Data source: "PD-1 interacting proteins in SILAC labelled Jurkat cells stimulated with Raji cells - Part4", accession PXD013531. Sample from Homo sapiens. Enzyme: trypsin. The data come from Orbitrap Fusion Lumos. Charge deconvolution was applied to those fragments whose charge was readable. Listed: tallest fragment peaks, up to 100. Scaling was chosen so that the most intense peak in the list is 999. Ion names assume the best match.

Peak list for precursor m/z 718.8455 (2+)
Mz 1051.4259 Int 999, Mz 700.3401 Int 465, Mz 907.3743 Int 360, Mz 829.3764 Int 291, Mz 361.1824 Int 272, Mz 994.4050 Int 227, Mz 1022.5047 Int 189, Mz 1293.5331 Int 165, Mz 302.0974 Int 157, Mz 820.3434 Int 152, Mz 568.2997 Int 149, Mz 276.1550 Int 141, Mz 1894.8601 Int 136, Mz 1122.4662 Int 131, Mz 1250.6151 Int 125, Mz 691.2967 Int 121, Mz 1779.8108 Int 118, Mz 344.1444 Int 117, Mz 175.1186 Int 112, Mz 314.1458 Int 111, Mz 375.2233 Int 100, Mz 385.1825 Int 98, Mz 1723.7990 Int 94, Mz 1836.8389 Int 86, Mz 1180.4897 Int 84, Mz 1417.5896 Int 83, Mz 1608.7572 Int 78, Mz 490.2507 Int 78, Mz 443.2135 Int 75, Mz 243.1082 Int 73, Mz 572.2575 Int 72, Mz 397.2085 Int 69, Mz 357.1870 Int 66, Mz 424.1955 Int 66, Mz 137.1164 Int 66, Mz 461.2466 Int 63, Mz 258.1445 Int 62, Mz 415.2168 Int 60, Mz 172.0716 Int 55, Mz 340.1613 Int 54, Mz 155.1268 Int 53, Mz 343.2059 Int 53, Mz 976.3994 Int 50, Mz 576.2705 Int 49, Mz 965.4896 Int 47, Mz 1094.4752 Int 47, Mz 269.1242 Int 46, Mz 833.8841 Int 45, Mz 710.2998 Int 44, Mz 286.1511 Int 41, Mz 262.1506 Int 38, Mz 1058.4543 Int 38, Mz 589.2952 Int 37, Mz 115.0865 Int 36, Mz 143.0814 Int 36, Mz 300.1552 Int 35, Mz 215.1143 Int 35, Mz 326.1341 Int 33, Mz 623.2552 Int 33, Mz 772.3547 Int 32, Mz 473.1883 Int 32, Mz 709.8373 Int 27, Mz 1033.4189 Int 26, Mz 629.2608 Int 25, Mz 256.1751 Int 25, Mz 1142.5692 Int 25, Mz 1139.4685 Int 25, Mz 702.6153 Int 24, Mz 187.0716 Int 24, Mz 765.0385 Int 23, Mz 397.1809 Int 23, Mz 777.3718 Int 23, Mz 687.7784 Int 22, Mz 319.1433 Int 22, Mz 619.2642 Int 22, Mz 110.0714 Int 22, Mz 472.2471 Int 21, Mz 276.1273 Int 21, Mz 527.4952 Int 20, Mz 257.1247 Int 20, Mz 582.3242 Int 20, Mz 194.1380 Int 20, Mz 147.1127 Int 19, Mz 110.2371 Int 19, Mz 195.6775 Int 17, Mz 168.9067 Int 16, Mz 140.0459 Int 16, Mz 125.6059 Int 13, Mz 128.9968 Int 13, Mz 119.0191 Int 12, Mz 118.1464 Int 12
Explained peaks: y8 (829.3764), y10 (1022.5047), b3 (302.0974), y11 2+ (568.2997), y12 (1250.6151), y1-H2O (137.1164), y1 (155.1268), y3 (343.2059), y9 (965.4896), b11 (1094.4752), y7 (772.3547), parent-H2O 2+ (709.8373), y2 (256.1751), b2 (187.0716), y4 (472.2471)
First choice: ADDLGK[+8.0142]GGNEESTK[+8.0142]
Confidence: confident
Mods: a heavy SILAC label on K6 and a heavy SILAC label on K14 | Theoretical neutral mass: 1435.6762 Da | Precursor error: +0.2 ppm | Bond coverage: 10 of 13 | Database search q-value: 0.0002 | Organism: Homo sapiens | Neutral mass: 1435.676 Da | Order not fixed by the main ion series: A1-D2, G8-E10